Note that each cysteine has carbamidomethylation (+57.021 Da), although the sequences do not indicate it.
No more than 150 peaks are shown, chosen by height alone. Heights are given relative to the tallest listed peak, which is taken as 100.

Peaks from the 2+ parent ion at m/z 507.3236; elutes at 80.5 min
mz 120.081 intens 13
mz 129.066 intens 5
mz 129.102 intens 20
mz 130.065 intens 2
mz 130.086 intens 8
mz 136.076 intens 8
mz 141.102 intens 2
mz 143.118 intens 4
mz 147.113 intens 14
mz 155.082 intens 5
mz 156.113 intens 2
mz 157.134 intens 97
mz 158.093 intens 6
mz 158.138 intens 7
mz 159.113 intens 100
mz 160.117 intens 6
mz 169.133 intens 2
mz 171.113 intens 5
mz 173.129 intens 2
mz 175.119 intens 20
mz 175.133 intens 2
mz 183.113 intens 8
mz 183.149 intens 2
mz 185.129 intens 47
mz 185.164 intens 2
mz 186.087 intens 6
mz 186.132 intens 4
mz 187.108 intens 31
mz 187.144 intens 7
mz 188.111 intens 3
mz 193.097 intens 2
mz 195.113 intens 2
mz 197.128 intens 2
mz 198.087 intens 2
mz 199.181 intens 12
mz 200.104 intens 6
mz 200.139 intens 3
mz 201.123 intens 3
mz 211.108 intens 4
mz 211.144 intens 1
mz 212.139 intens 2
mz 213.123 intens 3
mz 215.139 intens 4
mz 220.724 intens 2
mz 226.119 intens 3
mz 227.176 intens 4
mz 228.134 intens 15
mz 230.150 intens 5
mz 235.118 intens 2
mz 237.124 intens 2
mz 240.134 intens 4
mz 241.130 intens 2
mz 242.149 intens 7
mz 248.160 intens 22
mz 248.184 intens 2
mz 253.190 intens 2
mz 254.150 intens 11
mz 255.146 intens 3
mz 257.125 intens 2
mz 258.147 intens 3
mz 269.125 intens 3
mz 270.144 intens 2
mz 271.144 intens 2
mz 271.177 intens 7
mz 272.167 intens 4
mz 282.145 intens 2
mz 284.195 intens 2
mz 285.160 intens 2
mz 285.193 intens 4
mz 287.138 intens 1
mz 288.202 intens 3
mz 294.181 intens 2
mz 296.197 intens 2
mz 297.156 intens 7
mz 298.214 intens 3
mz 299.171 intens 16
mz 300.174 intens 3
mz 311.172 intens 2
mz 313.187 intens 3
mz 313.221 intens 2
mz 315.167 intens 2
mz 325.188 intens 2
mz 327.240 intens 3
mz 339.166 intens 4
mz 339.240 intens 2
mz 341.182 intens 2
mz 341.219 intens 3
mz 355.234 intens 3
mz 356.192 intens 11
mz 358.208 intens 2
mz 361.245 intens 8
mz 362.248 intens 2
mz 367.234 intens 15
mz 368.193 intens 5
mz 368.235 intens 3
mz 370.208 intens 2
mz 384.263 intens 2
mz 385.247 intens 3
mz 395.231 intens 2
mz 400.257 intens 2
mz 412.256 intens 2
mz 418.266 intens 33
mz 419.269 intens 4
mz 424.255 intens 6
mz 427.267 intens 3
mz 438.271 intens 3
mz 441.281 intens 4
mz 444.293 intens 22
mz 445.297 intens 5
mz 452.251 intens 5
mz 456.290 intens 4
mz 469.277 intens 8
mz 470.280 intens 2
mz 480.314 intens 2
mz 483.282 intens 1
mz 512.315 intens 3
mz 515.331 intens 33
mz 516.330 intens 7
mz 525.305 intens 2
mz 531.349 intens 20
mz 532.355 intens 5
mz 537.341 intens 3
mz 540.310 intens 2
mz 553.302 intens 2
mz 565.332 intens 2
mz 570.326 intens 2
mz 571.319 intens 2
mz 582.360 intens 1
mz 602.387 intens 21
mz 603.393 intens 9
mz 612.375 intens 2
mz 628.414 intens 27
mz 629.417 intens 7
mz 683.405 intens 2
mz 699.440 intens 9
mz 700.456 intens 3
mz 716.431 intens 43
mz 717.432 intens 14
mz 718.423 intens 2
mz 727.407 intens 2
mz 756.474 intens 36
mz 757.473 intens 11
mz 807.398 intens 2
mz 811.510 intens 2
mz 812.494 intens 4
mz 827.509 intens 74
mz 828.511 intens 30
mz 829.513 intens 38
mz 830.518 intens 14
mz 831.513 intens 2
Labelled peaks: 147.113 is y1 | 248.160 is y2 | 361.245 is y3 | 418.266 is y4 | 531.349 is y5 | 602.387 is y6 | 716.431 is y7 | 829.513 is y8 | 185.129 is b2 | 298.214 is b3 | 412.256 is b4 | 129.102 is y1-H2O | 130.086 is y1-NH3 | 230.150 is y2-H2O | 400.257 is y4-H2O | 811.510 is y8-H2O | 812.494 is y8-NH3 | 395.231 is b4-NH3 | 157.134 is a2 | 384.263 is a4 | 242.149 is internal ALG | 284.195 is internal LGL | 299.171 is internal LNA | 341.219 is internal LLN | 355.234 is internal ALGL | 356.192 is internal NALG | 385.247 is internal LGLT | 158.138 is a2 M+1 | 186.132 is b2 M+1 | 300.174 is internal LNA M+1 | 362.248 is y3 M+1 | 419.269 is y4 M+1 | 532.355 is y5 M+1 | 603.393 is y6 M+1 | 717.432 is y7 M+1 | 830.518 is y8 M+1
Suggested sequence: ALLNALGLTK (confidence 99%)
Modified residues: none
Mass error: +4.5 ppm
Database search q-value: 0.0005
Neutral mass: 1012.633 Da
Order not fixed by the main ion series: A1-L2

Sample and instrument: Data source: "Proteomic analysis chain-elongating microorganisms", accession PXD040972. Sample details: organism: Clostridium kluyveri-dominated enrichment culture; material: cell pellet; medium: mineral medium. The protease here was trypsin. Mass spectrometer: Q Exactive. Fragmentation method: HCD.